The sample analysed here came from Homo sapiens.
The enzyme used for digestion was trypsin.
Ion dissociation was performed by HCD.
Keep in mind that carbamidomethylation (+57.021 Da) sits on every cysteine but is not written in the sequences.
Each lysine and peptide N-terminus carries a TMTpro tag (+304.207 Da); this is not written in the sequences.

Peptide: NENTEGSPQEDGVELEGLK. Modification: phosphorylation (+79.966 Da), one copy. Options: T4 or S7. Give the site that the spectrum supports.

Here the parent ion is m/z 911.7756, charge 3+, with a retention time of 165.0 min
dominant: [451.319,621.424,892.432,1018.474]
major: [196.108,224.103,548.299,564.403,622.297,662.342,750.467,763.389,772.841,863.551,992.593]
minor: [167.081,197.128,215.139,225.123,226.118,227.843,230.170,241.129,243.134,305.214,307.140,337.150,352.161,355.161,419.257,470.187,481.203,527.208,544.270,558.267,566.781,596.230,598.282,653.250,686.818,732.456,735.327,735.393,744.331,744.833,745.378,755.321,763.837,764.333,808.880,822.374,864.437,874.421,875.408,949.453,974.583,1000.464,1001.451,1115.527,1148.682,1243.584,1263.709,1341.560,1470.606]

S7 bears the modification, and the peptide is NENTEGS[+79.9663]PQEDGVELEGLK. Ion(s) b4 at 763.389, b5 at 892.432 and b6 at 949.453: match for S7, no match for T4.

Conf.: firm, 99%
Fragment matches: 451.319 (y1), 564.403 (y2), 621.424 (y3), 750.467 (y4), 863.551 (y5), 992.593 (y6), 1148.682 (y8), 1263.709 (y9), 419.257 (b1), 548.299 (b2), 662.342 (b3), 763.389 (b4), 892.432 (b5), 949.453 (b6), 1341.560 (b9), 1470.606 (b10), 732.456 (y4-H2O), 974.583 (y6-H2O), 745.378 (b4-H2O), 874.421 (b5-H2O), 875.408 (b5-NH3), 1018.474 (b7-H3PO4), 1115.527 (b8-H3PO4), 1243.584 (b9-H3PO4), 735.393 (a4), 864.437 (a5), 215.139 (int(EL-CO)), 225.123 (int(EL-H2O)), 226.118 (int(PQ)), 243.134 (int(EL)), 337.150 (int(PQE-H2O)), 355.161 (int(PQE)), 470.187 (int(PQED)), 527.208 (int(PQEDG)), 305.214 (intact tag)